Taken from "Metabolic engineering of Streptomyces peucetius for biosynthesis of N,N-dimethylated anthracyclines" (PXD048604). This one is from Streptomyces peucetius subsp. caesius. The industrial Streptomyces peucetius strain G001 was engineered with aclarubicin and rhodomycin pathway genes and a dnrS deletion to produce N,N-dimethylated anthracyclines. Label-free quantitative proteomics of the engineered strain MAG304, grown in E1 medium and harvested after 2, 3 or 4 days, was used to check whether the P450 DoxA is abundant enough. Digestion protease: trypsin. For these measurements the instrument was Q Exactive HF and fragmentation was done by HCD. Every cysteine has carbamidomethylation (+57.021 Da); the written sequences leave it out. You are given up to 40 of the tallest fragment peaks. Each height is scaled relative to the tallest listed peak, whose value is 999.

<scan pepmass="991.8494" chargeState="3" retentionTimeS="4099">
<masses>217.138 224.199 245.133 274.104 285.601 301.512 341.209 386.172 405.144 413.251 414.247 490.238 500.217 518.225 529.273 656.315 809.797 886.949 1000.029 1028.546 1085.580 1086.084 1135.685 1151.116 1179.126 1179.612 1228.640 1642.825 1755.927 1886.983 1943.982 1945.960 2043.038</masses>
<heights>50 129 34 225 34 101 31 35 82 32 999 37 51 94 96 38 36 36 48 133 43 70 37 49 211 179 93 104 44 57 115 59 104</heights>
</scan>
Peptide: SADMLVGMLGILEAGGAYLPLRTDDPAAR
Confidence: 90%
Modifications: none
Molecular formula: C129H213N35O41S2
Precursor mass error: +5.5 ppm
Intensity explained: 63%
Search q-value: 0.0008
Order taken from the database: S1-D3, G7-L9, E13-D24, P26-R29
Matched peaks: ML-CO internal 217.138; ML internal 245.133; b3+ 274.104; b4+ 405.144; y4+ 414.247; b5-H2O+ 500.217; b5+ 518.225; y5+ 529.273; b7-H2O+ 656.315; y17++ 886.949; y19++ 1000.029; y20++ 1028.546; y23++ 1179.126; y24++ 1228.640